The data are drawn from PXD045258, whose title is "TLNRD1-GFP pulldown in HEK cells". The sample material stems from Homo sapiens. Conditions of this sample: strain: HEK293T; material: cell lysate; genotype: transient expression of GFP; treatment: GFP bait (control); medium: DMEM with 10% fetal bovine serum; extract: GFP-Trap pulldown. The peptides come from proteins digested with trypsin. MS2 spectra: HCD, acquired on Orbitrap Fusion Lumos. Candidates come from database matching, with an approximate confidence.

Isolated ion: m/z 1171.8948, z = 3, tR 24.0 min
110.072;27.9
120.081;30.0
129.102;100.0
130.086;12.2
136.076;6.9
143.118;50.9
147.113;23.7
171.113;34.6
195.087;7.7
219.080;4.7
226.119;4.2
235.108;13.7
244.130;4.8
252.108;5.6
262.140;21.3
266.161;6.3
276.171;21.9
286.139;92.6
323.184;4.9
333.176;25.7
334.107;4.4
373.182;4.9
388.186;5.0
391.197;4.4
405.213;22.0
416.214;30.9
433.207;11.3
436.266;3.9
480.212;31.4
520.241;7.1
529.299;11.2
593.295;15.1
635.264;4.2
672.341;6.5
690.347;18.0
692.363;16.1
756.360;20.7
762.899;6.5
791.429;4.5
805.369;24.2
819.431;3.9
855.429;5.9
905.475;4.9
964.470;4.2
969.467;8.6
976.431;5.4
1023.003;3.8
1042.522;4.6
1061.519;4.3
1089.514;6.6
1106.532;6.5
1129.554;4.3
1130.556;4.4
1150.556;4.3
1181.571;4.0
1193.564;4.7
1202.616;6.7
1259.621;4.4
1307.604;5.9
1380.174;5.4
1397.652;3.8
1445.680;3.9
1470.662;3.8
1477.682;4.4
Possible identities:
* GIDFKEDGNILGHKLEYNYNSHNVYIM(ox)ADK [almost certain, 99%]
Calculated monoisotopic mass: 3512.6671 Da; Error: -1.3 ppm; Matched intensity: 91%; Bonds covered: 23 of 29; Protein: Green fluorescent protein (GFP, P42212); Position in protein: 127-156; Neutral mass: 3512.663 Da
Assignments: 147.113 [y1]; 262.140 [y2]; 333.176 [y3]; 480.212 [y4]; 593.295 [y5]; 756.360 [y6]; 855.429 [y7]; 969.467 [y8]; 1106.532 [y9]; 1193.564 [y10]; 1307.604 [y11]; 1470.662 [y12]; 171.113 [b2]; 286.139 [b3]; 433.207 [b4]; 690.347 [b6]; 805.369 [b7]; 976.431 [b9]; 1089.514 [b10]; 1202.616 [b11]; 1259.621 [b12]; 762.899 [b14++]; 819.431 [b15++]; 129.102 [y1-H2O]; 130.086 [y1-NH3]; 244.130 [y2-H2O]; 416.214 [y4-CH4SO]; 529.299 [y5-CH4SO]; 692.363 [y6-CH4SO]; 791.429 [y7-CH4SO]; 905.475 [y8-CH4SO]; 672.341 [b6-H2O]; 143.118 [a2]; 405.213 [a4]; 1061.519 [a10]; 1150.556 [precursor-CH4SO+++]; 195.087 [internal GH]; 219.080 [internal M(ox)A]; 252.108 [internal HN]; 266.161 [internal HK]; 276.171 [internal FK]; 323.184 [internal GHK]; 334.107 [internal M(ox)AD]; 391.197 [internal DFK]; 436.266 [internal LGHK]; 520.241 [internal DFKE]; 110.072 [H immonium]; 120.081 [F immonium]; 136.076 [Y immonium]